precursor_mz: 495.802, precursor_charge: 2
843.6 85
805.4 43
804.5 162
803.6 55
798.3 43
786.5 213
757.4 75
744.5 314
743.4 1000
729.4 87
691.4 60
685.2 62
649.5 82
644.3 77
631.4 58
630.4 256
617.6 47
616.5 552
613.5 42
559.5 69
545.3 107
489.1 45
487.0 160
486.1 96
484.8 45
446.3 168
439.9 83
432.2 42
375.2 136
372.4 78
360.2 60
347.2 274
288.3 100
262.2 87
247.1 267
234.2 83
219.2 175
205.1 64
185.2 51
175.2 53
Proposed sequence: FGGLGIVISK [high, 99%]
PTMs: none
Formula: C47H79N11O12
Calculated monoisotopic mass: 989.5910 Da
Share of listed intensity explained: 41%
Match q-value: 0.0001
Precursor neutral mass: 989.589 Da
Peak annotations: b2 (205.1); y2 or a3 (234.2); b3 (262.2); y3 (347.2); b4 (375.2); b5 (432.2); y4 (446.3); precursor-H2O²⁺ (487.0); b6 (545.3); y6 (616.5); y6 13C (617.6); b7 (644.3); y7 (729.4); b8 (757.4); y8 (786.5); y9 (843.6)

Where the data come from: Species listed for the study: Bathymodiolus thermophilus and Bathymodiolus azoricus. Conditions of this sample: material: gill tissue. Digest: trypsin. Fragment m/z values are accurate only to about 0.5.